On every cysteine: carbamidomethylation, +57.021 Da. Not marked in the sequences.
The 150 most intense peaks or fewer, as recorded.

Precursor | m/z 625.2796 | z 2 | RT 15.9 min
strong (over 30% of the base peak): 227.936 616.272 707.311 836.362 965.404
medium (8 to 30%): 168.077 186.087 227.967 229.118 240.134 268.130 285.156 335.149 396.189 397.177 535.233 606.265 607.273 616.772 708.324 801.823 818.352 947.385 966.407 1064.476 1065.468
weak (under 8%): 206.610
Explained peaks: y2 at 335.149 | y4 at 535.233 | y5 at 606.265 | y6 at 707.311 | y7 at 836.362 | y8 at 965.404 | y9 at 1064.476 | b2 at 186.087 | b3 at 285.156 | y7-H2O at 818.352 | y8-H2O at 947.385 | b2-H2O at 168.077 | b3-NH3 at 268.130 | b4-H2O at 396.189 | b4-NH3 at 397.177 | p-H2O++ at 616.272 | int VE at 229.118 | y5 isotope at 607.273 | p-H2O++ isotope at 616.772 | y8 isotope at 966.407
Candidate peptides: {"QGVEETAAECR": 0.99}
PTMs: only the fixed ones | Molecular formula: C48H80N16O21S | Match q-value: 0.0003 | Source protein: 17beta-estradiol 17-dehydrogenase (HSD17B13, A0A0P6JTJ2) | Location: 71-81 | Organism: Heterocephalus glaber | Precursor neutral mass: 1248.545 Da | Residues the ladder does not order: Q1-G2, A8-E9, C10-R11

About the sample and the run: Species listed for the study: Mus musculus and Heterocephalus glaber. Experimental condition: extract: in-gel tryptic digest. Peptides were produced with trypsin as the protease. The instrument was Orbitrap Exploris 480, and the fragmentation method was HCD.